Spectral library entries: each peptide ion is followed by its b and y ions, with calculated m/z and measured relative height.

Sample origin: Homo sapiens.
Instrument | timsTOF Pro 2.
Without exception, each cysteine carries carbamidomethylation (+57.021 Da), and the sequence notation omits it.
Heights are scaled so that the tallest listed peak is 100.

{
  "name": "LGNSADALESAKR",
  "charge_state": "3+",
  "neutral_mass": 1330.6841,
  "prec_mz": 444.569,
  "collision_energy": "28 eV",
  "Mz": [372.188, 445.241, 461.283, 524.275, 558.252, 581.297, 590.326, 609.807, 629.289, 703.410, 774.447, 889.474, 960.511],
  "abundance": [49, 49, 52, 6, 38, 21, 42, 100, 37, 33, 46, 44, 16],
  "annotation": ["b4", "y8^2+", "y4", "y10^2+", "b6", "y11^2+", "y5", "y12^2+", "b7", "y6", "y7", "y8", "y9"]
}

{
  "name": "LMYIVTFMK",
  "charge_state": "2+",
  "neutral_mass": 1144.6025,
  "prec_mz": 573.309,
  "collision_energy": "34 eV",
  "Mz": [278.153, 408.195, 526.269, 625.338, 738.422, 901.485, 999.504, 1032.526],
  "abundance": [55, 16, 97, 61, 48, 100, 40, 45],
  "annotation": ["y2", "b3", "y4", "y5", "y6", "y7", "b8", "y8"]
}

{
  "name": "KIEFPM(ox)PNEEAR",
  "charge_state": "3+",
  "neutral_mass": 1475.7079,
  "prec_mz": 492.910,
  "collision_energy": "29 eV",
  "Mz": [246.156, 358.172, 371.229, 375.199, 381.696, 480.216, 504.241, 518.297, 615.350, 616.287, 618.272, 618.284, 715.337, 762.385, 862.372, 1106.494],
  "abundance": [46, 65, 55, 33, 69, 43, 51, 60, 18, 54, 53, 70, 100, 46, 30, 59],
  "annotation": ["y2", "y6^2+", "b3", "y3", "b6^2+", "y8^2+", "y4", "b4", "b5", "b10^2+", "y10^2+", "y5", "y6", "b6", "y7", "y9"]
}

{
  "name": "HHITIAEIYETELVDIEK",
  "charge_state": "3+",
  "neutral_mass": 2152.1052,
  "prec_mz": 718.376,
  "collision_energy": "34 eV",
  "Mz": [275.125, 276.155, 388.209, 389.239, 401.714, 423.234, 458.256, 473.758, 489.257, 504.266, 539.788, 602.341, 603.335, 604.309, 619.811, 654.833, 673.378, 716.419, 719.354, 775.896, 776.393, 802.421, 845.461, 883.459, 915.505, 946.509, 1004.007, 1075.552, 1078.568, 1238.615, 1351.699, 1437.701, 1480.742],
  "abundance": [38, 16, 13, 48, 30, 17, 100, 31, 14, 21, 40, 29, 19, 28, 21, 35, 29, 29, 21, 30, 14, 62, 24, 22, 24, 31, 25, 23, 16, 17, 15, 14, 22],
  "annotation": ["b2", "y2", "b3", "y3", "b7^2+", "y7^2+", "b8^2+", "y8^2+", "b4", "y4", "b9^2+", "b5", "y5", "b10^2+", "y10^2+", "b11^2+", "b6", "y6", "b12^2+", "b13^2+", "y13^2+", "b7", "y7", "y15^2+", "b8", "y8", "b17^2+", "y9", "b9", "y10", "y11", "b12", "y12"]
}

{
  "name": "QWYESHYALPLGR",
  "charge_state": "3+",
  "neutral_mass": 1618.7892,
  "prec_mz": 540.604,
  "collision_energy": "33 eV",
  "Mz": [232.140, 315.145, 345.224, 442.277, 463.764, 555.361, 626.398, 653.333, 789.462, 926.521, 1013.553, 1142.595],
  "abundance": [20, 23, 36, 100, 38, 34, 27, 29, 25, 20, 8, 23],
  "annotation": ["y2", "b2", "y3", "y4", "y8^2+", "y5", "y6", "y11^2+", "y7", "y8", "y9", "y10"]
}

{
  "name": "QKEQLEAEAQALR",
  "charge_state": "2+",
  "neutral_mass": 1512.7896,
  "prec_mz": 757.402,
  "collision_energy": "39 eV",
  "Mz": [288.203, 359.240, 386.203, 558.336, 627.346, 687.378, 756.389, 758.416, 887.458, 956.468, 1000.542, 1128.601, 1257.643],
  "abundance": [43, 29, 70, 52, 74, 42, 100, 35, 70, 30, 50, 48, 59],
  "annotation": ["y2", "y3", "b3", "y5", "b5", "y6", "b6", "y7", "y8", "b8", "y9", "y10", "y11"]
}

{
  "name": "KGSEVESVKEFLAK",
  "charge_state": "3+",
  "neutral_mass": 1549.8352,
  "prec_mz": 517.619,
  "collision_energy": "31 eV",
  "Mz": [331.234, 402.198, 417.758, 461.274, 478.302, 501.267, 537.277, 607.345, 610.812, 630.309, 667.354, 683.367, 702.872, 711.877, 717.341, 735.440, 816.410, 834.508, 921.540, 1050.583],
  "abundance": [14, 55, 52, 71, 29, 37, 100, 15, 54, 35, 53, 53, 39, 48, 25, 60, 11, 28, 22, 61],
  "annotation": ["y3", "b4", "y7^2+", "y8^2+", "y4", "b5", "b10^2+", "y5", "b11^2+", "b6", "b12^2+", "y12^2+", "b13^2+", "y13^2+", "b7", "y6", "b8", "y7", "y8", "y9"]
}